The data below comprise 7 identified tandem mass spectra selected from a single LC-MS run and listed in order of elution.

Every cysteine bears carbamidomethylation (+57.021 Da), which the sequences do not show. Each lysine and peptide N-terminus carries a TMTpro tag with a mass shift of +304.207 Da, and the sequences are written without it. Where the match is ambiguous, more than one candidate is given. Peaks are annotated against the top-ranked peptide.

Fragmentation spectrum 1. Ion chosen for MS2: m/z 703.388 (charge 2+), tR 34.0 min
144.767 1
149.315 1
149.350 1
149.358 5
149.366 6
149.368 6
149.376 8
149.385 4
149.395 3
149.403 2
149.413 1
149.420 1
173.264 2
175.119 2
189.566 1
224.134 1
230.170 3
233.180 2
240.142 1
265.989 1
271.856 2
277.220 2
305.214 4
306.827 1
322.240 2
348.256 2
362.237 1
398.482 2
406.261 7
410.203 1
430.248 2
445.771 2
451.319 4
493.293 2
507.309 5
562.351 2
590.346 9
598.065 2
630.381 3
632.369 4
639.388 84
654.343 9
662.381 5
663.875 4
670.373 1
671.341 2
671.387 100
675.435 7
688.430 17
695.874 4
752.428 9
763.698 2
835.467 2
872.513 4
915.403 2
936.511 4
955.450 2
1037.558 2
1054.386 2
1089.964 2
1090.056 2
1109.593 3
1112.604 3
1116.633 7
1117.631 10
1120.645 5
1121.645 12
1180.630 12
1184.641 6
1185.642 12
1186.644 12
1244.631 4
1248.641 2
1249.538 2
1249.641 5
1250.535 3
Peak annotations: y1 +K at 451.319 | y4 +PGM(+15.99) at 752.428 | b1 +T at 406.261 | b2 +T at 507.309 | b3 +M(+15.99) at 654.343 | b6 +PGM(+15.99) at 955.450 | y4-CH4SO at 688.430 | y5-CH4SO at 835.467 | y6-CH4SO at 936.511 | b3-CH4SO at 590.346 | precursor-CH4SO 2+ at 671.387 | cleaved tag at 305.214
Leading candidate: TTM(+15.99)PGM(+15.99)K, 90%
Backbone bonds with an ion: 4 of 6

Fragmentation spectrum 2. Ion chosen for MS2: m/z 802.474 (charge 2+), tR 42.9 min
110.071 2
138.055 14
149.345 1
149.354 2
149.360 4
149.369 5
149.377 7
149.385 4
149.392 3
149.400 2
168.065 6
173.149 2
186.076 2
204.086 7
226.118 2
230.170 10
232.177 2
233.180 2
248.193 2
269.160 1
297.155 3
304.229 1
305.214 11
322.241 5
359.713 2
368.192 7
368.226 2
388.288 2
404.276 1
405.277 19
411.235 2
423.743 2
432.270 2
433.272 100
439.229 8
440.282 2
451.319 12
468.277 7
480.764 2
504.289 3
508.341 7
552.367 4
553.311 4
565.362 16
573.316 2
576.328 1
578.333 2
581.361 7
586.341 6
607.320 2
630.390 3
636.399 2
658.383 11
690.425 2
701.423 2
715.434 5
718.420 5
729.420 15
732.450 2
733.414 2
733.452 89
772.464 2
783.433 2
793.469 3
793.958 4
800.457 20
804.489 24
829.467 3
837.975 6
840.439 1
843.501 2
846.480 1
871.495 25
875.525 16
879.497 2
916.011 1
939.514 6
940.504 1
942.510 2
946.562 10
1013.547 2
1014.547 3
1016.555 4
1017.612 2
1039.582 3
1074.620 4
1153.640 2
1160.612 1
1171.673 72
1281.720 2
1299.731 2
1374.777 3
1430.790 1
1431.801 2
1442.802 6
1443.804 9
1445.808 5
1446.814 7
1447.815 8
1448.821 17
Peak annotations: y1 +K at 451.319 | y2 +G at 508.341 | y3 +G at 565.362 | y4 +A at 636.399 | y5 +P at 733.452 | y6 +A at 804.489 | y7 +A at 875.525 | y8 +A at 946.562 | y10 +GA at 1074.620 | y11 +P at 1171.673 | y11 2+ at 586.341 | b1 +Q at 433.272 | b4 +PGA at 658.383 | b5 +A at 729.420 | b6 +A at 800.457 | b7 +A at 871.495 | b9 +PA at 1039.582 | b6-NH3 at 783.433 | a1 at 405.277 | a4 at 630.390 | a5 at 701.423 | a6 at 772.464 | a7 at 843.501 | precursor-H2O 2+ at 793.469 | precursor-NH3 2+ at 793.958 | internal PGA at 226.118 | internal PGAA at 297.155 | internal PGAAA at 368.192 | internal PGAAAA at 439.229 | cleaved tag at 305.214
Leading candidate: QPGAAAAPAGGK, 99%
Backbone bonds with an ion: 10 of 11

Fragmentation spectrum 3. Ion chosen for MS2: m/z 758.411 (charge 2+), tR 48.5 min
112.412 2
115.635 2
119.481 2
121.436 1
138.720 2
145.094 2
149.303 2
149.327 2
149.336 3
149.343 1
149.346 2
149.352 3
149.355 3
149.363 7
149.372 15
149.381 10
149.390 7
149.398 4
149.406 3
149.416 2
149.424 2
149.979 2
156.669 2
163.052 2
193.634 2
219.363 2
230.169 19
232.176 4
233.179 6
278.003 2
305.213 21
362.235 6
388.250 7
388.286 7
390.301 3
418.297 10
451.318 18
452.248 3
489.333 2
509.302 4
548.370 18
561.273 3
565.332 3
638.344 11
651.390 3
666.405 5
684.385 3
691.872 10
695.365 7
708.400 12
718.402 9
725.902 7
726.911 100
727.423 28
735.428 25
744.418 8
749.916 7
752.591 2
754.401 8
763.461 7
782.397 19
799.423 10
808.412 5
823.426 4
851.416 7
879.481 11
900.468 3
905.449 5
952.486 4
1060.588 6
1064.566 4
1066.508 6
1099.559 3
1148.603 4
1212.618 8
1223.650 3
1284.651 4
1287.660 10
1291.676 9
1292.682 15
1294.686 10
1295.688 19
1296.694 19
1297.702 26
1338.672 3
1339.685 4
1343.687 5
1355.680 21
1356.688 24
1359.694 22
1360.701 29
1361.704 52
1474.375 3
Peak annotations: y1 +K at 451.318 | y2 +P at 548.370 | y3 +C at 708.400 | y4 +D at 823.426 | y6 +LQ at 1064.566 | b1 +M(+15.99) at 452.248 | b2 +L at 565.332 | b4 +QD at 808.412 | b4-CH4SO at 744.418 | cleaved tag at 305.213
Leading candidate: M(+15.99)LQDCPK, 90%
Backbone bonds with an ion: 6 of 6

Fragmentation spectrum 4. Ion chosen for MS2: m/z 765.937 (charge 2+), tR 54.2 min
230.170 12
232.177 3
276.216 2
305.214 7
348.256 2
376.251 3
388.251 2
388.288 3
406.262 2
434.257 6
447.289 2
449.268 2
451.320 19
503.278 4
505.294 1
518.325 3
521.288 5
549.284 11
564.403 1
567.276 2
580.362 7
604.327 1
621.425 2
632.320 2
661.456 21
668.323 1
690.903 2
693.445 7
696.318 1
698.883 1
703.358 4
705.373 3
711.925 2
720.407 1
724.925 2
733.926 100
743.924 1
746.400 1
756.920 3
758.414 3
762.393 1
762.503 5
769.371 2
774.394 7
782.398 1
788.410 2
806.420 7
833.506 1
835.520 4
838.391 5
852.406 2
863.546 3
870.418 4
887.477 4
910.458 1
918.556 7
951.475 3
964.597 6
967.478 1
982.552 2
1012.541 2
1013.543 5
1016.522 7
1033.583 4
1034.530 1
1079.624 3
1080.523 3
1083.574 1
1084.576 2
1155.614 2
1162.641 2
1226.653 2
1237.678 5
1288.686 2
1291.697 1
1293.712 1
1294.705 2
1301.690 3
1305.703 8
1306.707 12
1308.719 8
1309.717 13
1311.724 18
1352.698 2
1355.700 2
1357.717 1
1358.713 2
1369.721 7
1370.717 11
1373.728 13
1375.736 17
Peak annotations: y1 +K at 451.320 | y2 +L at 564.403 | y3 +P at 661.456 | y4 +T at 762.503 | y5 +T at 863.546 | y6 +T at 964.597 | y7 +D at 1079.624 | b2 +M(+15.99)D at 567.276 | b3 +T at 668.323 | b4 +T at 769.371 | b5 +T at 870.418 | b6 +P at 967.478 | b2-CH4SO at 503.278 | b3-CH4SO at 604.327 | b4-CH4SO at 705.373 | b5-CH4SO at 806.420 | b5-H2O at 852.406 | cleaved tag at 305.214
Leading candidate: M(+15.99)DTTTPLK, 90%
Backbone bonds with an ion: 7 of 7
Looks chimeric with: EDM(+15.99)AALEK, charge 2, m/z 765.92; its peaks: b2 at 549.284 | y2 at 580.362 | y3 at 693.445 | b3 at 696.318 | y5 at 835.520 | b5 at 838.391 | b6 at 951.475 | y6 at 982.552 | b7 at 1080.523

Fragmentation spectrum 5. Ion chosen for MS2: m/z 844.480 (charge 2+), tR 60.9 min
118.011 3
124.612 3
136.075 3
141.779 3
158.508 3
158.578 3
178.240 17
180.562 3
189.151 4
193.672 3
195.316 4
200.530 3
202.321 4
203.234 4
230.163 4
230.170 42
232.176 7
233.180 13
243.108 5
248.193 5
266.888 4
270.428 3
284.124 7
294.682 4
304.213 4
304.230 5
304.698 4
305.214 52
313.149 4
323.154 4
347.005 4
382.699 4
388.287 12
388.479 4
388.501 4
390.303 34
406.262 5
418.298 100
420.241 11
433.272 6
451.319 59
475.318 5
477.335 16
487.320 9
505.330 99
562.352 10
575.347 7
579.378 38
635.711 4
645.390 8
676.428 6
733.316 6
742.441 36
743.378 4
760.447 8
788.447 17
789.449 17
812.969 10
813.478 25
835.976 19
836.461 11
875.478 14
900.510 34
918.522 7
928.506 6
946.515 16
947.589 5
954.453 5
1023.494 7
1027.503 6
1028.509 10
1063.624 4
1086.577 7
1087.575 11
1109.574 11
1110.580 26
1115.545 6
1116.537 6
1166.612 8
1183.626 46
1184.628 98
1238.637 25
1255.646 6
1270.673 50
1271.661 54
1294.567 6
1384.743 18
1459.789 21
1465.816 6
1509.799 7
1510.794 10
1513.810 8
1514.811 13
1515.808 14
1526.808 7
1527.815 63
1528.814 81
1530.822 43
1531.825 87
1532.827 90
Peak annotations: y1 +K at 451.319 | y2 +Q at 579.378 | y3 +Y at 742.441 | y4 +A at 813.478 | y5 +S at 900.510 | y7 +GE at 1086.577 | y8 +P at 1183.626 | b1 +L at 418.298 | b2 +S at 505.330 | b5 +PGE at 788.447 | b6 +S at 875.478 | b7 +A at 946.515 | b8 +Y at 1109.574 | y2-NH3 at 562.352 | b2-H2O at 487.320 | b7-H2O at 928.506 | a1 at 390.303 | a2 at 477.335 | a5 at 760.447 | a7 at 918.522 | internal PGE at 284.124 | immonium Y at 136.075 | cleaved tag at 305.214
Leading candidate: LSPGESAYQK, 99%
Backbone bonds with an ion: 8 of 9

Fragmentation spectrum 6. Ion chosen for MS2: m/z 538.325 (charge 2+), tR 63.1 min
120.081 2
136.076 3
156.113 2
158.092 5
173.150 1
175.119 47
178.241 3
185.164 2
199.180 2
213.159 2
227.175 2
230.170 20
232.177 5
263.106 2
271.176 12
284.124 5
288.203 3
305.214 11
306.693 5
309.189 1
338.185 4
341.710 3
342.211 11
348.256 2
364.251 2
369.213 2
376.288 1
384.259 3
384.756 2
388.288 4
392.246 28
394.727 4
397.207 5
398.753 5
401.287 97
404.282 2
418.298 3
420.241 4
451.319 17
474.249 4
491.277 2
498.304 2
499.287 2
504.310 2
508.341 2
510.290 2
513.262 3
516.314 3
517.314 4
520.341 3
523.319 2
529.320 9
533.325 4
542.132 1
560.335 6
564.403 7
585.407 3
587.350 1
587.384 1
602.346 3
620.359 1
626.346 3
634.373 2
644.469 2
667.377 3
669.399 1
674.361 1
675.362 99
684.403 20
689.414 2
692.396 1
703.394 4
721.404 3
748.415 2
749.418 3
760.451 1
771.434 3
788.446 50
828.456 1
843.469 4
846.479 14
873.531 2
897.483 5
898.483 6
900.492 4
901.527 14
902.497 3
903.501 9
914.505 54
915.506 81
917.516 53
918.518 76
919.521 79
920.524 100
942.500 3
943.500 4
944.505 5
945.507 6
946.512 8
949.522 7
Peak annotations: y1 +R at 175.119 | y2 +I at 288.203 | y3 +L at 401.287 | y4 +D at 516.314 | y5 +A at 587.350 | y6 +P at 684.403 | b1 +S at 392.246 | b3 +PA at 560.335 | b4 +D at 675.362 | b5 +L at 788.446 | b6 +I at 901.527 | y1-NH3 at 158.092 | y2-NH3 at 271.176 | y3-NH3 at 384.259 | y4-H2O at 498.304 | y4-NH3 at 499.287 | y6-NH3 at 667.377 | a1 at 364.251 | a5 at 760.451 | a6 at 873.531 | precursor-H2O 2+ at 529.320 | internal PAD at 284.124 | internal PADL at 397.207 | internal PADLI at 510.290 | cleaved tag at 305.214
Leading candidate: SPADLIR, 99%
Backbone bonds with an ion: 6 of 6

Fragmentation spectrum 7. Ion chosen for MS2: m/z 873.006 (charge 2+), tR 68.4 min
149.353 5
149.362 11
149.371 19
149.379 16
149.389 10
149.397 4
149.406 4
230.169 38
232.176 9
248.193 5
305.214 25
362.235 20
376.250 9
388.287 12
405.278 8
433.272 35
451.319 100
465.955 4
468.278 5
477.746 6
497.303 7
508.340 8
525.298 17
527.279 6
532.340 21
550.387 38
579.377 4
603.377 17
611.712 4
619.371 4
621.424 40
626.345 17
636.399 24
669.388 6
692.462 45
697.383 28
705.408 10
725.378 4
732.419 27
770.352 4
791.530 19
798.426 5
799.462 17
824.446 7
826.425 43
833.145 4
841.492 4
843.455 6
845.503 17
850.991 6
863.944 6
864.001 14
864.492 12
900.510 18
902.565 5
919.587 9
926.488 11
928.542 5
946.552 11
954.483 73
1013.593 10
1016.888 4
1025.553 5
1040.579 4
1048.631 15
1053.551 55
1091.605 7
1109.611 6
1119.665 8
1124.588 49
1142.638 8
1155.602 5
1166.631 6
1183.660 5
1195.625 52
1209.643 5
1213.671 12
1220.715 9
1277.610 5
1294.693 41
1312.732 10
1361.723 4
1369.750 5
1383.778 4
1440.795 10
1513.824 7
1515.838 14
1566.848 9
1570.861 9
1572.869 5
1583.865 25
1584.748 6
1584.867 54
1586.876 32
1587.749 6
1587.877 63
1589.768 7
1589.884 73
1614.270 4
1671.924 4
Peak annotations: y1 +K at 451.319 | y2 +V at 550.387 | y3 +A at 621.424 | y4 +A at 692.462 | y5 +V at 791.530 | y6 +Q at 919.587 | y7 +E at 1048.631 | y8 +A at 1119.665 | y9 +T at 1220.715 | y10 +Y at 1383.778 | b1 +G at 362.235 | b2 +Y at 525.298 | b3 +T at 626.345 | b4 +A at 697.383 | b5 +E at 826.425 | b6 +Q at 954.483 | b7 +V at 1053.551 | b8 +A at 1124.588 | b9 +A at 1195.625 | b10 +V at 1294.693 | y6-NH3 at 902.565 | a2 at 497.303 | a4 at 669.388 | a5 at 798.426 | a6 at 926.488 | a7 at 1025.553 | precursor-H2O 2+ at 864.001 | precursor-NH3 2+ at 864.492 | cleaved tag at 305.214
Leading candidate: GYTAEQVAAVK, 99%
Backbone bonds with an ion: 10 of 10

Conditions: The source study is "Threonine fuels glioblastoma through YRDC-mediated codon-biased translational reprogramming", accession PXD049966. Species: Homo sapiens. Experimental condition: strain: GSC456; material: glioblastoma stem cells; health: glioblastoma; fraction: 04. The peptides result from digestion with trypsin. Peptides were fragmented with HCD and the spectra were recorded on Orbitrap Fusion Lumos.